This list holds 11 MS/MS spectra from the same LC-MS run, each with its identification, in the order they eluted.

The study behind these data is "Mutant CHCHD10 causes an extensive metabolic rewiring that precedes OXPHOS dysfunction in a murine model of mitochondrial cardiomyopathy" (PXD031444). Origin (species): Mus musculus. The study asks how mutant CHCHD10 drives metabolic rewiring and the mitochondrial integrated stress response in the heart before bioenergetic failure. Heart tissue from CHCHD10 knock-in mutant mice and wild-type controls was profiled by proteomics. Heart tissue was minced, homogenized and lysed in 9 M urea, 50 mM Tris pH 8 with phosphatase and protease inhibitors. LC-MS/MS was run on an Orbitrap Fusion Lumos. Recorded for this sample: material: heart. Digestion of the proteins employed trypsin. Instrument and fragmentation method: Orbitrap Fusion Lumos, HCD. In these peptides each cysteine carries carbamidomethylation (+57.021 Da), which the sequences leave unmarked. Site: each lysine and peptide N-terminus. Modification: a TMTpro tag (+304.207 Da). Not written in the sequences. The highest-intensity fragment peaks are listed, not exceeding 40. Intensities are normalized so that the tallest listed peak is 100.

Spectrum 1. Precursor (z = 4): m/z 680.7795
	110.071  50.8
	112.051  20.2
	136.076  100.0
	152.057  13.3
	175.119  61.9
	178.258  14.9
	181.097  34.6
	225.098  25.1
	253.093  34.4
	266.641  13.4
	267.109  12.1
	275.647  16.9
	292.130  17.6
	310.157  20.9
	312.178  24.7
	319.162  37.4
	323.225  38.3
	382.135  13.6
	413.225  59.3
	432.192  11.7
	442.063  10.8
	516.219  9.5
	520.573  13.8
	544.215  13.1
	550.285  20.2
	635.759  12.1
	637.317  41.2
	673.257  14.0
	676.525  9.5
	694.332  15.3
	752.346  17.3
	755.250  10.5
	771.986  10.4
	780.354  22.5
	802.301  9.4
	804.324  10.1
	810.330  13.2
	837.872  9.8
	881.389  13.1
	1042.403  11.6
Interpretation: YQDHEEEDDGDSDEDSHTHR
Confidence: 90%
Interpreted peaks:
110.071,Imm-H
136.076,Imm-Y
175.119,y1+
225.098,SH internal
253.093,DH internal
266.641,y4-H2O++
267.109,HE internal
275.647,y4++
310.157,y5-H2O++
312.178,y2+
319.162,y5++
382.135,DHE internal
413.225,y3+
432.192,y7-H2O++
550.285,y4+
637.317,y5+
676.525,p-NH3++++
694.332,b3-NH3+
752.346,y6+
810.330,b11-H2O++
881.389,y7+
1042.403,b15++

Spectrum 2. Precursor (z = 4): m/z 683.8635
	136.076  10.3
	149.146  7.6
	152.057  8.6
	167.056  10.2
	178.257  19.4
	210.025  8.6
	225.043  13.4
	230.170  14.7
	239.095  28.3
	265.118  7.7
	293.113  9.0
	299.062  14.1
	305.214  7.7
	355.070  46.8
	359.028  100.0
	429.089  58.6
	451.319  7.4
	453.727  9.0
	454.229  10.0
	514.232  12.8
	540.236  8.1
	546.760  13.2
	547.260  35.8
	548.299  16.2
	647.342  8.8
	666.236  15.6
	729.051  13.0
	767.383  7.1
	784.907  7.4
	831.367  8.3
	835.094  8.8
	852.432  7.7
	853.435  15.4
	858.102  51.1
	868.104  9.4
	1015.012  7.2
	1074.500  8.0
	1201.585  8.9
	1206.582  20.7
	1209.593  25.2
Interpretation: GADSGGEKEEGANREGEK
Confidence: 90%
Interpreted peaks:
305.214,tag ion
451.319,y1+
548.299,b3+
647.342,y9++
729.051,y15+++
784.907,b10++

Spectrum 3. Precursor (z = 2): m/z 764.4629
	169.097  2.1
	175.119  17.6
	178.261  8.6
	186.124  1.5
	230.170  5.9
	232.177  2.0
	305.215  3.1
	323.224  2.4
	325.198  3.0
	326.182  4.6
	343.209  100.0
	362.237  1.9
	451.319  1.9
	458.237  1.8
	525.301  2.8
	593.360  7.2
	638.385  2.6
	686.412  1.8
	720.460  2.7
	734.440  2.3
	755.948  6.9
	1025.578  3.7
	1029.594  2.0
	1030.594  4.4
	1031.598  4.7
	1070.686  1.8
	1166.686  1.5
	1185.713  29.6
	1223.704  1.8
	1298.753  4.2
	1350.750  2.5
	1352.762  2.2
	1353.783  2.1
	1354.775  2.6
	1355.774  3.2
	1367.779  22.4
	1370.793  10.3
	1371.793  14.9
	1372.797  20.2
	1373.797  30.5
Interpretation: GYLKDPAR
Confidence: 99%
Interpreted peaks:
169.097,PA internal
175.119,y1+
305.215,tag ion
325.198,y3-H2O+
326.182,y3-NH3+
343.209,y3+
362.237,b1+
458.237,y4+
525.301,b2+
593.360,b5++
638.385,b3+
755.948,p-NH3++
1070.686,b4+
1166.686,y7+
1185.713,b5+

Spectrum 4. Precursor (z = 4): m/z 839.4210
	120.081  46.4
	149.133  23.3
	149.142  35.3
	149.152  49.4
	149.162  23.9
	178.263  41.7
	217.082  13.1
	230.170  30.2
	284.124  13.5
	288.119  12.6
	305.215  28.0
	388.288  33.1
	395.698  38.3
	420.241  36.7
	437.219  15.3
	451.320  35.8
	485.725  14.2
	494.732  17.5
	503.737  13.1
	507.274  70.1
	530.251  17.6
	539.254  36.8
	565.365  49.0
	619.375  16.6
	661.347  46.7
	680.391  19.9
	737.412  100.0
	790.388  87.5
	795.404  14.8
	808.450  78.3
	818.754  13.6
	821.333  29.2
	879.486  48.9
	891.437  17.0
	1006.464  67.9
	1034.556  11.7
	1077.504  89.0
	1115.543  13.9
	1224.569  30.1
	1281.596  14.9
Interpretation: DSPGETDAFGNSEGKEM[Oxidation]VAAGDNK
Confidence: 99%
Interpreted peaks:
120.081,Imm-F
217.082,TD internal
284.124,PGE internal
288.119,GET internal
305.215,tag ion
420.241,b1+
451.320,y1+
507.274,b2+
565.365,y2+
619.375,EGK internal
661.347,b4+
680.391,y3+
737.412,y4+
790.388,b5+
808.450,y5+
879.486,y6+
891.437,b6+
1006.464,b7+
1077.504,b8+
1115.543,b16++
1224.569,b9+
1281.596,b10+

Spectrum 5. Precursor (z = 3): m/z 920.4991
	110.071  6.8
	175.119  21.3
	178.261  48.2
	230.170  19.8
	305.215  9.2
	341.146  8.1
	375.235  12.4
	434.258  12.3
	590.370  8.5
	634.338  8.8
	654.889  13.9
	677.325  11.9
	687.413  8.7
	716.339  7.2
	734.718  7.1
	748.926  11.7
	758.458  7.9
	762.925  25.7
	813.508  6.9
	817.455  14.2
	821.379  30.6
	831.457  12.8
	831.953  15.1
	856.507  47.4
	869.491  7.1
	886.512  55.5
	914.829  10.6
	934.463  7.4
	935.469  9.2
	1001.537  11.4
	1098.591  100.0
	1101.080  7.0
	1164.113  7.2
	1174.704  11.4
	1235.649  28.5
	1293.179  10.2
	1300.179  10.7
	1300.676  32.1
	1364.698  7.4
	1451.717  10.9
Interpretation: EAEKLESEHPDQAQAILSR
Confidence: 99%
Interpreted peaks:
110.071,Imm-H
175.119,y1+
305.215,tag ion
341.146,PDQ internal
375.235,y3+
434.258,b1+
590.370,b5++
634.338,b3+
654.889,b6++
687.413,y6+
758.458,y7+
762.925,b8++
831.457,b9++
831.953,b9++ 13C
869.491,y8-NH3+
886.512,y8+
914.829,p-NH3+++
1001.537,y9+
1098.591,y10+
1101.080,b14++
1235.649,y11+
1293.179,b18++
1364.698,y12+
1451.717,y13+

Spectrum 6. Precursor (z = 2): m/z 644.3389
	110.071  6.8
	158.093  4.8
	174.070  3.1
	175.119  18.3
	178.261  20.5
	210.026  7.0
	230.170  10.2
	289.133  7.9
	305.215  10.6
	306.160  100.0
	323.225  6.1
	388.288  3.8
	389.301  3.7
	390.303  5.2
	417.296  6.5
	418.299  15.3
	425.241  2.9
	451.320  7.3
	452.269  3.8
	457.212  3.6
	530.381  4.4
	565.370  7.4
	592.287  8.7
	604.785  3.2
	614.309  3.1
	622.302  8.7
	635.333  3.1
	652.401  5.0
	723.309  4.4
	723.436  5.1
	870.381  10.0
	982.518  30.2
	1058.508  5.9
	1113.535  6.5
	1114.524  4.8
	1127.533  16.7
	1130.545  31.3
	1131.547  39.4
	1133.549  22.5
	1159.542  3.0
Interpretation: LFSASGDMR
Confidence: 99%
Interpreted peaks:
158.093,y1-NH3+
175.119,y1+
289.133,y2-NH3+
305.215,tag ion
306.160,y2+
390.303,a1+
418.299,b1+
565.370,b2+
635.333,p-H2O++
652.401,b3+
723.309,y7+
723.436,b4+
870.381,y8+
982.518,b7+

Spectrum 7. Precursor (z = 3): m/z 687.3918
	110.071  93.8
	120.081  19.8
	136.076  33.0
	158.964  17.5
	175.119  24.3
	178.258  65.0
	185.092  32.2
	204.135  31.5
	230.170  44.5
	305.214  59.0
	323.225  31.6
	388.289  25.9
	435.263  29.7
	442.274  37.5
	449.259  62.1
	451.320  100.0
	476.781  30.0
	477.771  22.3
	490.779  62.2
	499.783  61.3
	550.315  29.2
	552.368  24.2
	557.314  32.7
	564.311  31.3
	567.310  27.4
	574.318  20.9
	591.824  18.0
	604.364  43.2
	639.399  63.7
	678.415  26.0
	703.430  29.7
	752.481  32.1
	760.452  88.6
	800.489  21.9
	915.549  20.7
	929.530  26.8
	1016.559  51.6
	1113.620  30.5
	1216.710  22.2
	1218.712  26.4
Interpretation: GIEVGHTFYLSTK
Confidence: 99%
Interpreted peaks:
110.071,Imm-H
120.081,Imm-F
136.076,Imm-Y
305.214,tag ion
449.259,b6++
451.320,y1+
490.779,b7-H2O++
499.783,b7++
552.368,y2+
564.311,b8-H2O++
604.364,b3+
639.399,y3+
703.430,b4+
752.481,y4+
760.452,b5+
915.549,y5+

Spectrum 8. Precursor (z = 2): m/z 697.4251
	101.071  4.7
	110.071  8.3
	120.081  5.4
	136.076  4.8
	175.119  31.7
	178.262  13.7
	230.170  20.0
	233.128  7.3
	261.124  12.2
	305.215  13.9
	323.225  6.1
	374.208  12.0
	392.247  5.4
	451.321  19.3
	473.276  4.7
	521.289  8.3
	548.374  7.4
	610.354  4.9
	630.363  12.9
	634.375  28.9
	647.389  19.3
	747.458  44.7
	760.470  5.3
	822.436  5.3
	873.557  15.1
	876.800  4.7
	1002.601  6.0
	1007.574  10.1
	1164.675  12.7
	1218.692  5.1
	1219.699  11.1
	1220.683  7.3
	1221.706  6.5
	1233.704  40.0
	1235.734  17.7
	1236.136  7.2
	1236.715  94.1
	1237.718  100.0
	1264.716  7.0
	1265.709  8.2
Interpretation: SELIPYLVR
Confidence: 99%
Interpreted peaks:
136.076,Imm-Y
175.119,y1+
305.215,tag ion
374.208,IPY internal
392.247,b1+
473.276,PYLV internal
521.289,b2+
630.363,y5-NH3+
634.375,b3+
647.389,y5+
747.458,b4+
760.470,y6+
873.557,y7+
1002.601,y8+
1007.574,b6+

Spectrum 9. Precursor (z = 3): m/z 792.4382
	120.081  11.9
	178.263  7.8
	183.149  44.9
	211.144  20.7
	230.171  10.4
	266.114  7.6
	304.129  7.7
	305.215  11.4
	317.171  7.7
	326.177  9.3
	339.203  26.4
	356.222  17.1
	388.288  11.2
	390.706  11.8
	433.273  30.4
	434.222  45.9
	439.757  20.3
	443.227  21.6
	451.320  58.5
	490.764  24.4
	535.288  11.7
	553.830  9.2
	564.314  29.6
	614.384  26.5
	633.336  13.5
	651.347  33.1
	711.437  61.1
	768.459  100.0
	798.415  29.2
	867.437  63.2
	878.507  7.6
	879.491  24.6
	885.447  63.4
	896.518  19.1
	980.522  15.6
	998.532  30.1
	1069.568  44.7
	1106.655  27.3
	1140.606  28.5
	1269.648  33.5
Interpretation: QMSFSLAAEPIQGPYK
Confidence: 99%
Interpreted peaks:
120.081,Imm-F
183.149,PI-CO internal
211.144,PI internal
305.215,tag ion
339.203,PIQ internal
356.222,y3++
433.273,b1+
451.320,y1+
553.830,y7++
564.314,b2+
614.384,y2+
633.336,b3-H2O+
651.347,b3+
711.437,y3+
768.459,y4+
798.415,b4+
867.437,b5-H2O+
879.491,y5-NH3+
885.447,b5+
896.518,y5+
980.522,b6-H2O+
998.532,b6+
1069.568,b7+
1106.655,y7+
1140.606,b8+
1269.648,b9+

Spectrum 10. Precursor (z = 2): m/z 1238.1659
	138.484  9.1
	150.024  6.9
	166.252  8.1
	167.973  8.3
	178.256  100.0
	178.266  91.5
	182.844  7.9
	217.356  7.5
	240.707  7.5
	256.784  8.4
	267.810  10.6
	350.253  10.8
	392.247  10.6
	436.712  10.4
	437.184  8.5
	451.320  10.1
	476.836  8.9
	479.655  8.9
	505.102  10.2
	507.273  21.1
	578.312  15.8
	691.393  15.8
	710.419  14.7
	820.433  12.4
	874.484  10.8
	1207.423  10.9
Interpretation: SDALETLGFLNHYQMK
Confidence: 90%
Interpreted peaks:
392.247,b1+
451.320,y1+
507.273,b2+
578.312,b3+
691.393,b4+
710.419,y3+
820.433,b5+

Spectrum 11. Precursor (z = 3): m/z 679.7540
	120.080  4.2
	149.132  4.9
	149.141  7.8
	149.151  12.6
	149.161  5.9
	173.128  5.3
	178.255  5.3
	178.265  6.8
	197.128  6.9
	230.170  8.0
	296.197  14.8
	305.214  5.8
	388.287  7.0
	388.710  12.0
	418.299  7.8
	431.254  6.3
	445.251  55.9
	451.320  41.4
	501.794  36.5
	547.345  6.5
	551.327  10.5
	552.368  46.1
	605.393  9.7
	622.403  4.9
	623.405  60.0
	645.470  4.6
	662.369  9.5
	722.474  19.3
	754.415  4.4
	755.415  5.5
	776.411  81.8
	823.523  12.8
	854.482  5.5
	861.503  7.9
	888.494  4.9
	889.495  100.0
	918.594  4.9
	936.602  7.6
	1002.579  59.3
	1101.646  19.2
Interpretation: LEDNLLVLTVATK
Confidence: 99%
Interpreted peaks:
305.214,tag ion
418.299,b1+
451.320,y1+
547.345,b2+
552.368,y2+
605.393,y3-H2O+
623.405,y3+
662.369,b3+
722.474,y4+
776.411,b4+
823.523,y5+
861.503,a5+
889.495,b5+
918.594,y6-H2O+
936.602,y6+
1002.579,b6+
1101.646,b7+